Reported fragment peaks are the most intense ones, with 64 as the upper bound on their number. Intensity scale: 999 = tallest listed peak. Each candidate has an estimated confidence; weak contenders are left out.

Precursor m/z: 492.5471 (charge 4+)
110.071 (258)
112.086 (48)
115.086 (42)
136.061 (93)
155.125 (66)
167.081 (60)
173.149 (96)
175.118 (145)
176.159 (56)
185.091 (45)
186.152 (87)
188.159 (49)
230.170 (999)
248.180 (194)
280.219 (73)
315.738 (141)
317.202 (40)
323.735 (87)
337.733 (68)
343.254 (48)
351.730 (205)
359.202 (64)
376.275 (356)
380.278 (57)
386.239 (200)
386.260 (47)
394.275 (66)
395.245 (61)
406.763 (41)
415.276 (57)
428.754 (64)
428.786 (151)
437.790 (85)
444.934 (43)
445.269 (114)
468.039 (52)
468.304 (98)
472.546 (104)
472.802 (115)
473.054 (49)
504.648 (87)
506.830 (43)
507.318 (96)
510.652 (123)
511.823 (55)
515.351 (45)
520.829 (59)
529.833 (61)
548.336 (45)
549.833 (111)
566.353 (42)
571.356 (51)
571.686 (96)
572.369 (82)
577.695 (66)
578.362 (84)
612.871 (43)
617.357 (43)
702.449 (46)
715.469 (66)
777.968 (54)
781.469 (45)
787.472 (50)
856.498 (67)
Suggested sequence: [+229.1629]-SK[+229.1629]LS[+79.9663]PSPSLRK[+229.1629] (95%)
Calculated mass: 1966.1585 Da; Precursor neutral mass: 1966.159 Da; Order taken from the database: P5-S6, P7-R10
Ions assigned:
intact tag 230.170
y1 376.275
b4-H3PO4²⁺ 428.786
y7²⁺ 507.318
b2²⁺ 337.733
y4-NH3 715.469
b3²⁺ 394.275
b6-H3PO4²⁺ 520.829
y5²⁺ 415.276
imm(R-NH3) 112.086
y2-NH3 515.351
b8-H3PO4²⁺ 612.871
y5-NH3²⁺ 406.763
b1 317.202

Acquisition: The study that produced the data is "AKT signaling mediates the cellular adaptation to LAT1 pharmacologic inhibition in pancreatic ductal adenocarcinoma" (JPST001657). Organism of origin: Homo sapiens. The proteins had been digested by trypsin. Instrument = Q Exactive.